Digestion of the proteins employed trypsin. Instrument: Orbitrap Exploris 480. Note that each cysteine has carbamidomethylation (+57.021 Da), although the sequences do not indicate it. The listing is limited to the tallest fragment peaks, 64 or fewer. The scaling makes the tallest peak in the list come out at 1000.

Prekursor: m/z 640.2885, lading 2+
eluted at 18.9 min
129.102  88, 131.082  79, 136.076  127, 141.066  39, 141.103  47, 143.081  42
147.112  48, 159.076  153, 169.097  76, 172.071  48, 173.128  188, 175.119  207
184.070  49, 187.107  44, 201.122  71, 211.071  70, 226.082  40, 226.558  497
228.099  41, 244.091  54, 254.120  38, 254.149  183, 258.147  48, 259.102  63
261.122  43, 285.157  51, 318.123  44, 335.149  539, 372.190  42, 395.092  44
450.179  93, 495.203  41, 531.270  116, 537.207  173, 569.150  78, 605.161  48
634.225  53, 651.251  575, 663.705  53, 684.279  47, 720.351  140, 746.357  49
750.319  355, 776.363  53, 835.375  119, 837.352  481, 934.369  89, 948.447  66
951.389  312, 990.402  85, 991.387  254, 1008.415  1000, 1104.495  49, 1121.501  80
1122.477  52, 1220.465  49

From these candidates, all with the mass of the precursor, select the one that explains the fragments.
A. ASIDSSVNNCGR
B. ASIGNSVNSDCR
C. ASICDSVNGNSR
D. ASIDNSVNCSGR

Result: B, ASIGNSVNSDCR.

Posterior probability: 99%
Matched peaks:
m/z 131.08: a2
m/z 141.07: b2-H2O
m/z 159.08: b2
m/z 169.10: int(SV-H2O)
m/z 172.07: int(GN)
m/z 173.13: int(SI-CO)
m/z 175.12: y1
m/z 187.11: int(SV)
m/z 201.12: int(SI)
m/z 254.15: b3-H2O
m/z 258.15: int(SIG)
m/z 259.10: int(GNS)
m/z 285.16: int(IGN)
m/z 318.12: y2-NH3
m/z 335.15: y2
m/z 372.19: int(SIGN)
m/z 450.18: y3
m/z 537.21: y4
m/z 634.23: y5-NH3
m/z 651.25: y5
m/z 750.32: y6
m/z 837.35: y7
m/z 934.37: y8-NH3
m/z 951.39: y8
m/z 990.40: y9-H2O
m/z 991.39: y9-NH3
m/z 1008.42: y9
m/z 1121.50: y10